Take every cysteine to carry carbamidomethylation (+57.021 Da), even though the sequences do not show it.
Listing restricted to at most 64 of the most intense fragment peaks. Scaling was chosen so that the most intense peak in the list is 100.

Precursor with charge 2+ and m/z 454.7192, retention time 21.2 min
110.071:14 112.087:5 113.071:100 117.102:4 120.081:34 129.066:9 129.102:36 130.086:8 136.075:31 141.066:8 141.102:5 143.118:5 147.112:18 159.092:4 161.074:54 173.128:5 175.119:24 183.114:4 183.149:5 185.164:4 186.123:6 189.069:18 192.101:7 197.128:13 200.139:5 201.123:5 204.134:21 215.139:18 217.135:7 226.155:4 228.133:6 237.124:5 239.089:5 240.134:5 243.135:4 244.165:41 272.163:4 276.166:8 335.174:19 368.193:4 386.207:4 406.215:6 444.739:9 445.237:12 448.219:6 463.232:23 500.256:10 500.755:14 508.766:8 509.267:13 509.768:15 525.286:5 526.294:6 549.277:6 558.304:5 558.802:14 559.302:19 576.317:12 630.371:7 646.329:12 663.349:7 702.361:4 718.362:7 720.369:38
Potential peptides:
  GMGSLGAMGK | 99%
Modified residues: none
Formula: C36H65N11O12S2
Share of listed intensity explained: 33%
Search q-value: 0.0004
Neutral mass: 907.424 Da
Order not fixed by the main ion series: G1-M2
Interpreted peaks:
- 129.102: y1-H2O
- 130.086: y1-NH3
- 147.112: y1
- 161.074: a2
- 186.123: y2-H2O
- 189.069: b2
- 204.134: y2
- 335.174: y3
- 406.215: y4
- 463.232: y5
- 576.317: y6
- 646.329: y7-NH3
- 663.349: y7
- 702.361: y8-H2O
- 720.369: y8

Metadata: Conditions of this sample: organism: human gut metagenome; material: feces (ex vivo cultured gut microbiota). For digestion, trypsin was used. Spectra were acquired by HCD fragmentation; the instrument was Orbitrap Exploris 480.